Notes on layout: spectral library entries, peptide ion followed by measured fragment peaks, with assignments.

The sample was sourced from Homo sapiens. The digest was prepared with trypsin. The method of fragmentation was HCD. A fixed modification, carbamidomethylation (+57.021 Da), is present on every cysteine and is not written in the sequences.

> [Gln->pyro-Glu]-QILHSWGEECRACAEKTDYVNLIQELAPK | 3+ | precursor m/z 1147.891
m/z:112.400 | y:6.8
m/z:113.323 | y:5.8
m/z:121.169 | y:6.0
m/z:122.681 | y:6.0
m/z:129.104 | y:52.1 | label:y1-H2O
m/z:136.078 | y:6.3 | label:Imm-Y
m/z:141.511 | y:6.1
m/z:147.115 | y:13.7 | label:y1
m/z:177.725 | y:6.4
m/z:197.133 | y:7.9 | label:a2
m/z:224.955 | y:8.5
m/z:226.157 | y:10.3 | label:y2-H2O
m/z:232.401 | y:8.2
m/z:239.760 | y:8.1
m/z:240.137 | y:14.8
m/z:242.152 | y:9.3 | label:int IQ
m/z:244.169 | y:100.0 | label:y2
m/z:275.605 | y:7.5
m/z:314.759 | y:8.2
m/z:315.206 | y:47.3 | label:y3
m/z:338.640 | y:9.1
m/z:382.306 | y:9.7
m/z:442.238 | y:9.9 | label:int QELA
m/z:447.275 | y:11.2 | label:y8-H2O++
m/z:475.272 | y:16.7 | label:b4
m/z:557.334 | y:12.0 | label:y5
m/z:562.304 | y:13.9 | label:b5
m/z:685.394 | y:40.2 | label:y6
m/z:721.340 | y:11.2
m/z:798.479 | y:33.6 | label:y7
m/z:816.465 | y:37.4 | label:y14++
m/z:872.482 | y:14.9 | label:y15-NH3++
m/z:880.992 | y:37.1 | label:y15++
m/z:916.498 | y:12.9 | label:y16++
m/z:953.215 | y:10.9
m/z:954.504 | y:10.6
m/z:992.489 | y:15.2
m/z:1025.616 | y:74.9 | label:y9
m/z:1026.592 | y:13.3
m/z:1124.689 | y:43.4 | label:y10
m/z:1142.280 | y:12.1
m/z:1142.549 | y:13.9
m/z:1287.742 | y:13.9 | label:y11
m/z:1402.770 | y:16.3 | label:y12
m/z:1440.591 | y:14.4
m/z:1441.628 | y:49.7
m/z:1458.668 | y:17.9
m/z:1503.811 | y:60.7 | label:y13
m/z:1504.836 | y:21.6
m/z:3019.678 | y:16.8
m/z:3236.311 | y:15.6
m/z:3322.109 | y:14.9
Match confidence: 0.99

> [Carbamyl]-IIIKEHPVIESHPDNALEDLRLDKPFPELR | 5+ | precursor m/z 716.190
m/z:129.102 | y:100.0 | label:a1
m/z:157.097 | y:37.0 | label:b1
m/z:169.133 | y:11.8 | label:int PV-CO
m/z:175.119 | y:14.5 | label:y1
m/z:197.128 | y:13.4 | label:int PV
m/z:199.180 | y:17.9 | label:int II-CO
m/z:213.087 | y:12.4 | label:int PD
m/z:227.175 | y:14.2 | label:int II
m/z:242.187 | y:12.3 | label:a2
m/z:249.098 | y:7.8 | label:int EH-H2O
m/z:257.652 | y:7.8 | label:y4++
m/z:267.108 | y:10.3 | label:int EH
m/z:270.182 | y:30.8 | label:b2
m/z:288.203 | y:39.7 | label:y2
m/z:395.203 | y:13.0 | label:int KEH
m/z:461.941 | y:9.9 | label:y11+++
m/z:508.288 | y:10.6 | label:int IKEH
m/z:514.298 | y:38.5 | label:y4
m/z:560.339 | y:24.3
m/z:613.327 | y:11.1
m/z:640.403 | y:8.6 | label:b5
m/z:645.336 | y:8.4
m/z:661.366 | y:9.7 | label:y5
m/z:663.346 | y:11.6 | label:int PVIESH
m/z:692.409 | y:98.5 | label:y11++
m/z:700.871 | y:9.8
m/z:701.119 | y:8.6
m/z:701.374 | y:13.1
m/z:702.400 | y:10.5
m/z:707.989 | y:12.0
m/z:713.379 | y:18.8 | label:y18+++
m/z:713.714 | y:32.1 | label:y18+++ M+1
m/z:735.384 | y:10.2
m/z:749.922 | y:8.0 | label:y12++
m/z:758.420 | y:17.2 | label:y6
m/z:759.413 | y:8.5
m/z:777.464 | y:12.5 | label:b6
m/z:799.415 | y:9.7
m/z:799.671 | y:17.1
m/z:799.921 | y:28.0
m/z:814.445 | y:14.9 | label:y13++
m/z:827.690 | y:13.4
m/z:827.941 | y:29.2
m/z:828.193 | y:32.0
m/z:856.211 | y:15.0
m/z:856.463 | y:19.3
m/z:868.785 | y:18.5 | label:y22+++
m/z:869.118 | y:35.1 | label:y22+++ M+1
m/z:870.988 | y:14.3 | label:y14++
m/z:886.515 | y:28.4 | label:y7
m/z:902.139 | y:9.0
m/z:906.506 | y:13.4 | label:y15++
m/z:928.480 | y:13.4
m/z:934.160 | y:24.2 | label:y24+++
m/z:934.493 | y:48.2 | label:y24+++ M+1
m/z:955.006 | y:8.6 | label:y16-NH3++
m/z:963.532 | y:22.8 | label:y16++
m/z:980.176 | y:17.4
m/z:1020.019 | y:9.0
m/z:1021.039 | y:15.8 | label:y17++
m/z:1069.565 | y:49.6 | label:y18++
m/z:1070.065 | y:79.5 | label:y18++ M+1
m/z:1119.668 | y:9.9
m/z:1182.614 | y:8.7
Match confidence: 0.99

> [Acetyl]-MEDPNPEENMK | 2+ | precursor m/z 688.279
m/z:129.102 | y:1.6 | label:y1-H2O
m/z:146.063 | y:6.1 | label:a1
m/z:147.113 | y:1.2 | label:y1
m/z:167.081 | y:1.1
m/z:174.059 | y:10.4 | label:b1
m/z:184.108 | y:1.5
m/z:185.092 | y:1.4
m/z:199.071 | y:1.5
m/z:212.103 | y:11.4
m/z:225.099 | y:1.2
m/z:227.066 | y:4.9
m/z:244.166 | y:1.5
m/z:245.077 | y:8.1
m/z:303.100 | y:1.8 | label:b2
m/z:356.145 | y:1.3 | label:int PEE
m/z:392.196 | y:2.4 | label:y3
m/z:407.447 | y:1.0
m/z:446.950 | y:2.3
m/z:464.957 | y:100.0
m/z:465.953 | y:8.8
m/z:470.187 | y:2.1 | label:int NPEE
m/z:479.719 | y:9.6 | label:y8++
m/z:521.245 | y:1.6 | label:y4
m/z:567.242 | y:1.4 | label:int PNPEE
m/z:678.926 | y:31.9
m/z:697.919 | y:9.7
m/z:730.316 | y:1.9
m/z:747.334 | y:31.0 | label:y6
m/z:851.034 | y:1.2
m/z:861.375 | y:2.3 | label:y7
m/z:958.433 | y:19.2 | label:y8
m/z:1073.456 | y:4.4 | label:y9
m/z:1326.601 | y:1.5
Match confidence: 0.99

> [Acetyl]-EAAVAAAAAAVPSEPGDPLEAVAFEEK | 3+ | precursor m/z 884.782
m/z:110.072 | y:25.2
m/z:120.082 | y:6.0 | label:Imm-F
m/z:129.103 | y:6.0 | label:y1-H2O
m/z:136.076 | y:16.1
m/z:143.118 | y:9.1
m/z:167.082 | y:30.7 | label:int PS-H2O
m/z:175.120 | y:21.9
m/z:181.098 | y:5.8
m/z:183.150 | y:12.7 | label:int PL-CO
m/z:185.093 | y:12.0 | label:int PS
m/z:201.088 | y:5.2 | label:int EA
m/z:209.105 | y:10.7
m/z:211.145 | y:13.5 | label:int PL
m/z:214.120 | y:9.7 | label:int AAA
m/z:242.150 | y:5.1 | label:int AAV
m/z:243.099 | y:26.2 | label:b2
m/z:258.145 | y:5.1 | label:y2-H2O
m/z:270.111 | y:26.7 | label:int PGD
m/z:272.125 | y:11.7
m/z:285.158 | y:15.2 | label:int AAAA
m/z:296.126 | y:40.9 | label:b3-H2O
m/z:313.664 | y:5.3
m/z:314.135 | y:18.2 | label:b3
m/z:340.188 | y:12.0 | label:int PLE
m/z:348.688 | y:5.9
m/z:349.181 | y:73.1
m/z:356.195 | y:17.8
m/z:384.223 | y:14.6
m/z:384.700 | y:60.1
m/z:387.191 | y:8.9 | label:y3-H2O
m/z:411.226 | y:9.5 | label:int PLEA
m/z:420.221 | y:11.1
m/z:427.232 | y:11.7
m/z:455.264 | y:16.2
m/z:474.271 | y:9.0
m/z:481.281 | y:5.3
m/z:526.302 | y:28.0
m/z:537.268 | y:5.8 | label:b6-H2O
m/z:555.280 | y:9.8 | label:b6
m/z:571.322 | y:10.7
m/z:583.240 | y:22.2 | label:int PSEPGD
m/z:597.338 | y:15.2
m/z:623.307 | y:24.9 | label:y5
m/z:625.330 | y:11.7
m/z:626.316 | y:47.0 | label:b7
m/z:679.340 | y:9.7 | label:b8-H2O
m/z:696.379 | y:11.0
m/z:697.356 | y:100.0 | label:b8
m/z:701.355 | y:5.1 | label:y13++
m/z:702.367 | y:28.8
m/z:722.370 | y:11.1 | label:y6
m/z:767.412 | y:9.8
m/z:768.392 | y:41.4 | label:b9
m/z:793.413 | y:10.4 | label:y7
m/z:819.483 | y:5.4
m/z:839.430 | y:31.6 | label:b10
m/z:856.484 | y:40.3
m/z:922.454 | y:11.6 | label:y8
m/z:938.500 | y:5.9 | label:b11
m/z:963.484 | y:4.9
m/z:1132.592 | y:30.3 | label:y10
m/z:1161.658 | y:9.9
m/z:1173.624 | y:10.9
m/z:1401.700 | y:15.9 | label:y13
Match confidence: 0.90